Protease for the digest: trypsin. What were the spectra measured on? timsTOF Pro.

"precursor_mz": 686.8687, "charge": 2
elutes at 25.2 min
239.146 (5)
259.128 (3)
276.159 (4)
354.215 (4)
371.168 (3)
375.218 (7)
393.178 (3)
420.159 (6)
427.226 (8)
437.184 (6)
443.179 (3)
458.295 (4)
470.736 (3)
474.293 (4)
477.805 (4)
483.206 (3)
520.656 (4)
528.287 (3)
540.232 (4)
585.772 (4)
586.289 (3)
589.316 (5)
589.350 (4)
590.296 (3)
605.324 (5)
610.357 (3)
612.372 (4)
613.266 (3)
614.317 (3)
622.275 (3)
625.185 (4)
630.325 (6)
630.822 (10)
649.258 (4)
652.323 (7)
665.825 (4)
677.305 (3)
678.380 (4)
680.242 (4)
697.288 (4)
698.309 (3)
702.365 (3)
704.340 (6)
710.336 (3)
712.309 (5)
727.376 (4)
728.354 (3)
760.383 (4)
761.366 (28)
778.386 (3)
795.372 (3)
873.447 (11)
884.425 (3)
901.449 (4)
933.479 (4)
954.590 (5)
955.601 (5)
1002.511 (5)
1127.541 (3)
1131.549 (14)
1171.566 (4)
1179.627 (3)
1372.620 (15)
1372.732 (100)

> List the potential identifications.
* IKEQLGDDVVEK (very strong)

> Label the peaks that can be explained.
y2 276.159 | y3 375.218 | y4 474.293 | y5 589.316 | y6 704.340 | y7 761.366 | y9 1002.511 | y10 1131.549 | y11++ 630.325 | b5 612.372 | y2-NH3 259.128 | p 1372.732

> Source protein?
Phosphomannomutase (LOC110517593, A0A8C7RYW6, Oncorhynchus mykiss), residues 56 to 67 (not unique: other genes encoding it, 2).

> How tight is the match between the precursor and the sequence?
The error is -1.2 ppm, given a calculated m/z of 686.8696.

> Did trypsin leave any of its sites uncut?
Missed cleavages: 1; C-terminal to K2.

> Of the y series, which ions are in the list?
y2, y3, y4, y5, y6, y7, y9, y10 and y11.